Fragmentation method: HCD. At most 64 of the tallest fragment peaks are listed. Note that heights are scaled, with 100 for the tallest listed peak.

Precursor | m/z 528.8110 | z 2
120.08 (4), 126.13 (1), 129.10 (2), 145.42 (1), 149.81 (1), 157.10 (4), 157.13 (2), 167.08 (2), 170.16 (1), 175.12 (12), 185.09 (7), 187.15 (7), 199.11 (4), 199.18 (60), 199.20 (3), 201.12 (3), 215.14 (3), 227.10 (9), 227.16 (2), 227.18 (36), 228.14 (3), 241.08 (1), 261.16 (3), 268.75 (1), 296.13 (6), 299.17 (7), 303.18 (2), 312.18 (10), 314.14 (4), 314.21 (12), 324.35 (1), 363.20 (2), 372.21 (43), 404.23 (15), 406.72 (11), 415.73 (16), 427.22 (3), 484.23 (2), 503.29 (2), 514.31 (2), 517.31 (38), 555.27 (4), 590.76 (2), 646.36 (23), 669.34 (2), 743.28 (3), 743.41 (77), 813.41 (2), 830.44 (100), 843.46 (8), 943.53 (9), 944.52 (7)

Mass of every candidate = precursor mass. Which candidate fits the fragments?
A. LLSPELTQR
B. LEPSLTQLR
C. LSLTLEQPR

A, that is, LLSPELTQR.

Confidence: 99%
Annotation: 830.44 y7; 743.41 y6; 199.18 a2; 372.21 y6++; 517.31 y4; 227.18 b2; 646.36 y5; 415.73 y7++; 404.23 y3; 314.21 b3; 175.12 y1; 406.72 y7-H2O++; 943.53 y8; 227.10 PE internal; 187.15 LT-CO internal; 185.09 SP internal; 296.13 SPE-H2O internal; 199.11 PE-CO internal; 157.10 SP-CO internal; 314.14 SPE internal; 201.12 LS internal; 427.22 LSPE internal; 215.14 LT internal; 813.41 y7-NH3; 167.08 SP-H2O internal; 363.20 y6-H2O++; 303.18 y2